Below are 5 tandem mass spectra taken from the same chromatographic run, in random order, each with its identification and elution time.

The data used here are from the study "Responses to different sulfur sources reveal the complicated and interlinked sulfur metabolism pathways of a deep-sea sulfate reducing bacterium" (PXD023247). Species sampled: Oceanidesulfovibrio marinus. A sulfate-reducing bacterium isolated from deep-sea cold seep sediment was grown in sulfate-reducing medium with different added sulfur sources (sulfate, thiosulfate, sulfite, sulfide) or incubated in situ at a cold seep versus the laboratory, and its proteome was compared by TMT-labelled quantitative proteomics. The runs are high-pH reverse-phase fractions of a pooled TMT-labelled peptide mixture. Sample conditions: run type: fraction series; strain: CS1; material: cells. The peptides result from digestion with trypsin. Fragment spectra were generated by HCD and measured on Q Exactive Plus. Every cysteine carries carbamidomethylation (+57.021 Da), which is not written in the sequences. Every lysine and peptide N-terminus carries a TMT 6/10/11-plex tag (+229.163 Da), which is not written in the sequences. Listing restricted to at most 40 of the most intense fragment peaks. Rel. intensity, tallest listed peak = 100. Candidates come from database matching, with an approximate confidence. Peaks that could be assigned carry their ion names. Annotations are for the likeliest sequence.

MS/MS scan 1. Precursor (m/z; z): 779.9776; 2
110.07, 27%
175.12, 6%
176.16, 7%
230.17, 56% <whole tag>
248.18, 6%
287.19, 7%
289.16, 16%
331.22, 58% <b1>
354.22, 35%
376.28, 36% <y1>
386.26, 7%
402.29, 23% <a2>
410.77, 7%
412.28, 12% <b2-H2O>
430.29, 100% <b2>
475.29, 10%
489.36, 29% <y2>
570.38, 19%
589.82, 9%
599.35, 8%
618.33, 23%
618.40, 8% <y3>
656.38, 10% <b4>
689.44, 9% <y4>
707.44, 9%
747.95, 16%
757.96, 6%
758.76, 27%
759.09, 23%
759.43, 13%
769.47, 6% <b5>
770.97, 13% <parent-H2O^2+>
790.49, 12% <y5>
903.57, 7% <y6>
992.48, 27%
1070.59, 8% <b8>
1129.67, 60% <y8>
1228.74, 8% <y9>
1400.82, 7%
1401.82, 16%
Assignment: TVPELTAELK
Est. probability: 99%
Probable co-eluting peptide: GLGIHIENDGLPGTLYGDGGR (3+, m/z 780.74): y1 175.12, y3 289.16, b4 570.38, b5 707.44, y10 992.48
tR = 42.2 min

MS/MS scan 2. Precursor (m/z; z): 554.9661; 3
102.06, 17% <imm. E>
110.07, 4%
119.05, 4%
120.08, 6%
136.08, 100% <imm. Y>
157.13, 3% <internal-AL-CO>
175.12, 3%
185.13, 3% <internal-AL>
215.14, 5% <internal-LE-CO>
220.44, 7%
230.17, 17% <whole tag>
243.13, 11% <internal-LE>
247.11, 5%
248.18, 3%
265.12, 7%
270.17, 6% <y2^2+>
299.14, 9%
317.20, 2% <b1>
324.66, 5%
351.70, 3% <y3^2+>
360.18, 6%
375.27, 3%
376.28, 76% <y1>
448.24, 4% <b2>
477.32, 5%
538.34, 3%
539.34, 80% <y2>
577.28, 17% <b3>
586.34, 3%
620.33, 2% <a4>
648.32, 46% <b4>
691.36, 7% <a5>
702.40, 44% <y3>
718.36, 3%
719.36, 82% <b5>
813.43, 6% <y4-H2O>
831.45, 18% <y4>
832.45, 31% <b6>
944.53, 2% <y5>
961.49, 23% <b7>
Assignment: SMEAALEYYK
Est. probability: 99%
tR = 40.5 min

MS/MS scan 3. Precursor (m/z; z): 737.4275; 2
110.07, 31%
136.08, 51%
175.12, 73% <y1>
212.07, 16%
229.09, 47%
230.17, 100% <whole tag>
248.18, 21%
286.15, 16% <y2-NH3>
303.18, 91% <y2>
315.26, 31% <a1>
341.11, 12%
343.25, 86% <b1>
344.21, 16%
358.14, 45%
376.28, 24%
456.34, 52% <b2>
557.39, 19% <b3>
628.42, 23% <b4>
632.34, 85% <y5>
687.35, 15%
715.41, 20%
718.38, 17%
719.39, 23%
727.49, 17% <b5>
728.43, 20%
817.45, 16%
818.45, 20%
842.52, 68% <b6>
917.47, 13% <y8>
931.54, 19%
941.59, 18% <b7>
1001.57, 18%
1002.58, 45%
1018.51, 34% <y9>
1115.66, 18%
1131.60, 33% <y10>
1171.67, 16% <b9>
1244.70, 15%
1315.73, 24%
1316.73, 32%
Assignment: LITAVDVTEQR
Est. probability: 99%
tR = 37.0 min

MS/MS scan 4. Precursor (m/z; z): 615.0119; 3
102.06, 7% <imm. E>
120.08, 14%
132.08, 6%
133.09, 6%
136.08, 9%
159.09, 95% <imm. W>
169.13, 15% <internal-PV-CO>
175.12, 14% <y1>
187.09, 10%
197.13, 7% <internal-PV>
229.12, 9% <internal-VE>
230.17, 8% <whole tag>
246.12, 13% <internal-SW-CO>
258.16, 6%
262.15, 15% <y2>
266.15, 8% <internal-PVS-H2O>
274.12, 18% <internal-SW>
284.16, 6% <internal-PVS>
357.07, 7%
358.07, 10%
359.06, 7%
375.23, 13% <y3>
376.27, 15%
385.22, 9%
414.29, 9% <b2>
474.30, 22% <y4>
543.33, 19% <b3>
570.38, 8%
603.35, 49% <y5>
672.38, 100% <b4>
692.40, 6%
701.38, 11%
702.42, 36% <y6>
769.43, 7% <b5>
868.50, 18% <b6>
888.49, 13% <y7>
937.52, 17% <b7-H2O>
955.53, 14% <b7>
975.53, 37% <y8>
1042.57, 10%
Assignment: LAEEPVSWVEVLSR
Est. probability: 99%
tR = 56.0 min

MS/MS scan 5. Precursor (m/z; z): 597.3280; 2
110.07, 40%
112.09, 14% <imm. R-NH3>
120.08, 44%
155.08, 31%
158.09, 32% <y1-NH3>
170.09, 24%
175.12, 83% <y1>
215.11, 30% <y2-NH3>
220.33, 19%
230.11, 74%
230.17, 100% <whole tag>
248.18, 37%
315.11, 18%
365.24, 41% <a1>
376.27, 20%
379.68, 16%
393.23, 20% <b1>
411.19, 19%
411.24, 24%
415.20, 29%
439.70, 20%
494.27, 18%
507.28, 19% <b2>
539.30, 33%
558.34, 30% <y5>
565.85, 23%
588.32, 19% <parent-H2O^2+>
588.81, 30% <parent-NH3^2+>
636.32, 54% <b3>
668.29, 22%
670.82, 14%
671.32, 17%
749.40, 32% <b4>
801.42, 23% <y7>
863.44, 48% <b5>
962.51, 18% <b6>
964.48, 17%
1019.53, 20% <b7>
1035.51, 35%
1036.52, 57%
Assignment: YNELNVGR
Est. probability: 99%
tR = 22.3 min